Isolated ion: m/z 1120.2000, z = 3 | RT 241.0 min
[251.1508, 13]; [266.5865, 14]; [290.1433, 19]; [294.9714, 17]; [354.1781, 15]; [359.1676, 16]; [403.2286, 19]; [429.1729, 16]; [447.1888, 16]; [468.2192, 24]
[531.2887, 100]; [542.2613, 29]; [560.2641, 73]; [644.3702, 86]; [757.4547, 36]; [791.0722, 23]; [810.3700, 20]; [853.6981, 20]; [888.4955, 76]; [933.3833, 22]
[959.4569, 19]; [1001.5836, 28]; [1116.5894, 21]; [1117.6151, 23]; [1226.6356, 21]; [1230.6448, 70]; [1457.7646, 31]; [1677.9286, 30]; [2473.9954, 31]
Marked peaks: 531.2887 -> y4, 644.3702 -> y5, 888.4955 -> y7, 560.2641 -> b5-NH3, 1230.6448 -> y10, 757.4547 -> y6, 1457.7646 -> y12, 1001.5836 -> y8, 468.2192 -> int(PQQN), 1116.5894 -> y9, 290.1433 -> y2, 403.2286 -> y3, 359.1676 -> b3-H2O, 447.1888 -> b4-NH3, 354.1781 -> int(PQQ)
Peptide call: QTFSISSMSENGYDPQQNLNDLMLLQLDR picked at isotope +1 85%
Calculated monoisotopic mass: 3356.5653 Da; Bonds covered: 10 of 28; Protein match: Azurocidin (AZU1, P20160); Taxon: Homo sapiens; Precursor neutral mass: 3357.578 Da (M+1 peak)

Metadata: Sample: Homo sapiens. Sample details: material: colon mucosa biopsy (sigmoid); clinical group: ulcerative colitis (non-inflamed tissue); method: nanoLC C18, Q Exactive Plus, positive DDA, label-free. Enzyme used for proteolysis: trypsin. Fragmentation used: HCD.